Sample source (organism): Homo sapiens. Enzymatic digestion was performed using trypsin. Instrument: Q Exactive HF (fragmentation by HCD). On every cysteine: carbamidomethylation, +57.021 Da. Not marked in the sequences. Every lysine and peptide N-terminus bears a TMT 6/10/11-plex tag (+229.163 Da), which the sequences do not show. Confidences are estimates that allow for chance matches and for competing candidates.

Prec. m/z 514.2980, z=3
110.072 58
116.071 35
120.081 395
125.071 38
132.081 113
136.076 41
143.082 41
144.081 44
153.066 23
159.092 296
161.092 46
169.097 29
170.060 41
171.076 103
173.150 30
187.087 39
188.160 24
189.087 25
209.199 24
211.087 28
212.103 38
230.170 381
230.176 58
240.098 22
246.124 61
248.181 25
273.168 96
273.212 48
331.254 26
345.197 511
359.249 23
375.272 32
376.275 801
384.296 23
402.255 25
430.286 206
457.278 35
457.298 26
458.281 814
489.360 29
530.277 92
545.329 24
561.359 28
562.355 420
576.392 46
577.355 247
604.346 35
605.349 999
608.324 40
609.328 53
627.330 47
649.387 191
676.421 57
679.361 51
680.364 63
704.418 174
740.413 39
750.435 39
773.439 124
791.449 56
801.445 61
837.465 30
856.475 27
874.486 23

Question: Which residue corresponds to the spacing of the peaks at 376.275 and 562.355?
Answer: Spacing 186.080 -> tryptophan (W), residue mass 186.079.

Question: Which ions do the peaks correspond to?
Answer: y1 +K = 376.275, y2 +W = 562.355, y3 +S = 649.387, y4 +T = 750.435, y5 +S = 837.465, b1 +D = 345.197, b2 +L = 458.281, b3 +F = 605.349, b4 +V = 704.418, b5 +S = 791.449, y1-NH3 = 359.249, y2-NH3 = 545.329, y2-NH3++ = 273.168, b5-H2O = 773.439, b6-H2O = 874.486, a2 = 430.286, a3 = 577.355, a4 = 676.421, int(ST-CO) = 161.092, int(ST-H2O) = 171.076, int(ST) = 189.087, Imm-F = 120.081, Imm-W = 159.092, tag ion = 230.170

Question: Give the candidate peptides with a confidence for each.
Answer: DLFVSTSWK
Match probability: 0.99